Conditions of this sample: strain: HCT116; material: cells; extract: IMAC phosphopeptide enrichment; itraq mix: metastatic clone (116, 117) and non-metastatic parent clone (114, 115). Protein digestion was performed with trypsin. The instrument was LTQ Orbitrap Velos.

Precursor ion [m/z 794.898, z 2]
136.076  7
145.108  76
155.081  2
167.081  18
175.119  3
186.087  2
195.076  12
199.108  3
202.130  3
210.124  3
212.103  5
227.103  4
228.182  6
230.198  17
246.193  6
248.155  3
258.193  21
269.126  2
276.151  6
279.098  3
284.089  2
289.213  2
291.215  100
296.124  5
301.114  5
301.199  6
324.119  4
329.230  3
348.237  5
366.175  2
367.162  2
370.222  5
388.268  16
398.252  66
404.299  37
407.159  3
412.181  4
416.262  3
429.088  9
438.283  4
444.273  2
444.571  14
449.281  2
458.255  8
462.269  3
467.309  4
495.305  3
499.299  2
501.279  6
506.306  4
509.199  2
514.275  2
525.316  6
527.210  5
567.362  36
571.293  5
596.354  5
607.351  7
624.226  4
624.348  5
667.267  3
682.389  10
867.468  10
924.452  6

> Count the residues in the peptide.
It has 11 residues.

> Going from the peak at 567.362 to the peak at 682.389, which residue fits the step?
Gap 115.027: aspartate (D), residue mass 115.027.

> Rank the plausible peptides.
1. (+144.10)-IAS(+79.97)PEGQDYLK(+144.10) (0.99)

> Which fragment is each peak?
136.08	imm Y
145.11	tag ion
186.09	GQ internal
199.11	PE-CO internal
227.10	PE internal
230.20	a1+
258.19	b1+
279.10	DY internal
291.22	y1+
301.11	GQD internal
329.23	b2+
398.25	b3-H3PO4+
404.30	y2+
407.16	QDY internal
412.18	PEGQ internal
495.31	b4-H3PO4+
527.21	PEGQD internal
567.36	y3+
624.35	b5-H3PO4+
682.39	y4+
867.47	y6+
924.45	b8-H3PO4+

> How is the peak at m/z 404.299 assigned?
Peak m/z 404.299 -> y2+: the last 2 residues (LK), charge 1+.